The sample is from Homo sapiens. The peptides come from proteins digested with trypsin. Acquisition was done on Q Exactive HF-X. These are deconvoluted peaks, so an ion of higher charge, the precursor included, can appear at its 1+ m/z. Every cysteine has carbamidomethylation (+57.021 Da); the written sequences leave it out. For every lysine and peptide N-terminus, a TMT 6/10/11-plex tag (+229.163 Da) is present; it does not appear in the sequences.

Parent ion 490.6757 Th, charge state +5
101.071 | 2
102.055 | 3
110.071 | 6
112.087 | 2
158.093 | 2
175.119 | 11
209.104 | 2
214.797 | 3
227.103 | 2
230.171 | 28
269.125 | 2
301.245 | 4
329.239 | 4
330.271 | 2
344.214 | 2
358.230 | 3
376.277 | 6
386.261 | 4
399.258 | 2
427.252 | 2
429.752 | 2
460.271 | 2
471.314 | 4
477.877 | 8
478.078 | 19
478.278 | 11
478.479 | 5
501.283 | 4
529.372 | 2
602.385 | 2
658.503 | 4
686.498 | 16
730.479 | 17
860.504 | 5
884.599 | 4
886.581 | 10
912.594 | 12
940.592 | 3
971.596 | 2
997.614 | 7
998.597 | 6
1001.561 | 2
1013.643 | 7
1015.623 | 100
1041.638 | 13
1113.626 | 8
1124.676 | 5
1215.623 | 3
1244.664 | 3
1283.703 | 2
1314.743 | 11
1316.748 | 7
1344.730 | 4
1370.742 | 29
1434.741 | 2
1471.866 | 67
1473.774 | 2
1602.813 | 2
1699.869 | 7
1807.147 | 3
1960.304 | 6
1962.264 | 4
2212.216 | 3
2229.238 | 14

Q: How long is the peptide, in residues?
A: It has 14 residues.

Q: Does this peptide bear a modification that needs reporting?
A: Yes (oxidation on M6).

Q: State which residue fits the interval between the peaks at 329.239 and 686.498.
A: Gap: 357.259 | Match: lysine (K) with a TMT 6/10/11-plex tag | Residue mass: 357.258

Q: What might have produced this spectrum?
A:
  VKPEEM[+15.9949]MDERPKTR [fairly high]

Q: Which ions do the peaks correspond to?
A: 175.119 [y1]; 730.479 [y4]; 886.581 [y5]; 1015.623 [y6]; 329.239 [b1]; 686.498 [b2]; 912.594 [b4]; 1041.638 [b5]; 1434.741 [b8]; 158.093 [y1-17]; 997.614 [y6-18]; 998.597 [y6-17]; 1113.626 [y7-17]; 1244.664 [y8-17]; 1344.730 [y9-64]; 1473.774 [y10-64]; 1602.813 [y11-64]; 1699.869 [y12-64]; 1124.676 [b6-64]; 1370.742 [b8-64]; 301.245 [a1]; 658.503 [a2]; 884.599 [a4]; 1013.643 [a5]; 477.877 [parent-64(5+)]; 227.103 [int(PE)]; 102.055 [imm(E)]; 112.087 [imm(R-17)]; 230.171 [tag ion]; 478.078 [parent-64(5+)+i]; 478.278 [parent-64(5+)+2i]; 478.479 [parent-64(5+)+3i]